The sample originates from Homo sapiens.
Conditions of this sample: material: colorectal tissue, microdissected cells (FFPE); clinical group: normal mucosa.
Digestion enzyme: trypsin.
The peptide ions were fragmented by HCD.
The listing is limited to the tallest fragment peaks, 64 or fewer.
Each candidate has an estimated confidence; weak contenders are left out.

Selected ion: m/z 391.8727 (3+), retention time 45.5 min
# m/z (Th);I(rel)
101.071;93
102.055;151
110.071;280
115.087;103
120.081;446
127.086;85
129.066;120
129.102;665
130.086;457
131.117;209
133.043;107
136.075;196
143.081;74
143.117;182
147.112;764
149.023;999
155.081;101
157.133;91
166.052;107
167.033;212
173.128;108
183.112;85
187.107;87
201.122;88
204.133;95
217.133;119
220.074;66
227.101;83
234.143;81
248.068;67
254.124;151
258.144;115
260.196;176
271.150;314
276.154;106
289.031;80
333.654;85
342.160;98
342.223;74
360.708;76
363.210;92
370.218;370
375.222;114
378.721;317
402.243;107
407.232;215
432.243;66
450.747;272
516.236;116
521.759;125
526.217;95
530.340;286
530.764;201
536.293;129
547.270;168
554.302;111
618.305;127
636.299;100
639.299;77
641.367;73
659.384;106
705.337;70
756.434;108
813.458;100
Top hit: LC[Carbamidomethyl]SGPEGGLRK
Probability correct: 99%
Monoisotopic mass: 1172.5972 Da; Mass error: -0.8 ppm; Share of listed intensity explained: 35%; Precursor neutral mass: 1172.596 Da
Fragment annotation:
  147.112 y(1) +K
  530.340 y(5)
  659.384 y(6) +E
  756.434 y(7) +P
  378.721 y(7)++
  813.458 y(8) +G
  407.232 y(8)++
  450.747 y(9)++ +S
  530.764 y(10)++ +C[Carbamidomethyl]
  129.102 y(1)-H2O
  130.086 y(1)-NH3
  641.367 y(6)-H2O
  521.759 y(10)-H2O++
  102.055 immonium E
  133.043 immonium C(cam)